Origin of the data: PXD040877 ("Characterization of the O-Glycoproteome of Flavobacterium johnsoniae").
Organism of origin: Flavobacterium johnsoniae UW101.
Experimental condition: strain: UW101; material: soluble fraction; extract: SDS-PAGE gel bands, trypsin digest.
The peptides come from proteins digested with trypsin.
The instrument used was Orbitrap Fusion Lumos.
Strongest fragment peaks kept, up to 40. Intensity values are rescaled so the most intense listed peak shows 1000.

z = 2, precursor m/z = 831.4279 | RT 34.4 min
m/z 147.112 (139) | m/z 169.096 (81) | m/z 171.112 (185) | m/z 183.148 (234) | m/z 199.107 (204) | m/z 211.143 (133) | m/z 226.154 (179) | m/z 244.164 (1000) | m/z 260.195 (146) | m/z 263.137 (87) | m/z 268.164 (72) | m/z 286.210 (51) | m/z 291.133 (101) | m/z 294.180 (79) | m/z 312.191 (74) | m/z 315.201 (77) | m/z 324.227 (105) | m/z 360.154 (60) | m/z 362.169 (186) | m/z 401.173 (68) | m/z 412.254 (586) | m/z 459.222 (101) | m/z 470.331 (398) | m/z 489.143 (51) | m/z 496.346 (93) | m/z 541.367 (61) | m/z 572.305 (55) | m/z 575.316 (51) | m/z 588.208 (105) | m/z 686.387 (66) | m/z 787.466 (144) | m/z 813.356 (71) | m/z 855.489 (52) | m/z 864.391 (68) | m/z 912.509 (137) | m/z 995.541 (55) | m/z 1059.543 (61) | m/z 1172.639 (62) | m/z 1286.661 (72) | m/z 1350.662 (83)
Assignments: 147.112 = y(1) +K; 244.164 = y(2) +P; 315.201 = y(3) +A; 412.254 = y(4) +P; 855.489 = y(9); 912.509 = y(10) +G; 1059.543 = y(11) +M[Oxidation]; 1350.662 = y(14) +GSF; 199.107 = b(2) +TP; 312.191 = b(3) +I; 864.391 = b(9); 226.154 = y(2)-H2O; 995.541 = y(11)-CH4SO; 1286.661 = y(14)-CH4SO; 294.180 = b(3)-H2O; 171.112 = a(2); 169.096 = internal-PA; 183.148 = internal-PI-CO; 211.143 = internal-PI; 268.164 = internal-PIG
Possible peptides:
* TPIGSFM[Oxidation]GGLSSVPAPK (confident)
PTMs: oxidation on M7
Chemical formula: C74H120N18O23S
Monoisotopic mass: 1660.8494 Da
Error: -4.9 ppm
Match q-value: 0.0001
From protein: acetyl-CoA C-acetyltransferase (Fjoh_4612, A5FB08)
Observed mass: 1660.841 Da
Order not fixed by the main ion series: T1-P2, G4-F6, L10-V13